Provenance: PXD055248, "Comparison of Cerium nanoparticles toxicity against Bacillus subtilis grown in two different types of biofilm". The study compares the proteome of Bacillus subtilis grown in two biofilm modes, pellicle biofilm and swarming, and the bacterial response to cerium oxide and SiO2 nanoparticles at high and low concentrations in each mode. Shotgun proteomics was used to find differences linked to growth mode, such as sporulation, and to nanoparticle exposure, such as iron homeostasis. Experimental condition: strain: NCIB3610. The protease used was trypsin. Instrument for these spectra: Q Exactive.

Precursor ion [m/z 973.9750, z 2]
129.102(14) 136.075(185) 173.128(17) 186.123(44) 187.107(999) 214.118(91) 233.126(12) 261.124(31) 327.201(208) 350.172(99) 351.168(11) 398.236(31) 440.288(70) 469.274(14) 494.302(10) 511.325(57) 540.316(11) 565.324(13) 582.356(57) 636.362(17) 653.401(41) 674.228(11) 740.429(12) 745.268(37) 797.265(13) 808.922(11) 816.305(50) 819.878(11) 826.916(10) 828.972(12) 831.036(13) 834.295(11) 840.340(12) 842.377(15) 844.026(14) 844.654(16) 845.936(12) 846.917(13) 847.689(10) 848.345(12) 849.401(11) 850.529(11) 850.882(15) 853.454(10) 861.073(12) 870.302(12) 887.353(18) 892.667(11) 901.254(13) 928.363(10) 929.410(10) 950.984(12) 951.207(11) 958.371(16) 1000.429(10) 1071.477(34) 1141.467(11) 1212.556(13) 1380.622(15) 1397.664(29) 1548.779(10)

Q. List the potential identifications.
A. NVLIAAASGNDGENALSYPA
Probability correct: 99%

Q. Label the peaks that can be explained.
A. 136.075: imm Y, 186.123: a2, 187.107: y2, 214.118: b2, 233.126: YP-CO internal, 261.124: YP internal, 327.201: b3, 350.172: y3, 440.288: b4, 494.302: b5-NH3, 511.325: b5, 565.324: b6-NH3, 582.356: b6, 636.362: b7-NH3, 653.401: b7, 740.429: b8, 1380.622: b15-NH3, 1397.664: b15

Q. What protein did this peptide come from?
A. Cell wall-associated protease (wprA, P54423), residues 579 to 598.

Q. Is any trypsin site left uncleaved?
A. Zero.

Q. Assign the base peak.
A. The m/z 187.107 peak is y2, meaning the last 2 residues (PA), charge 1+.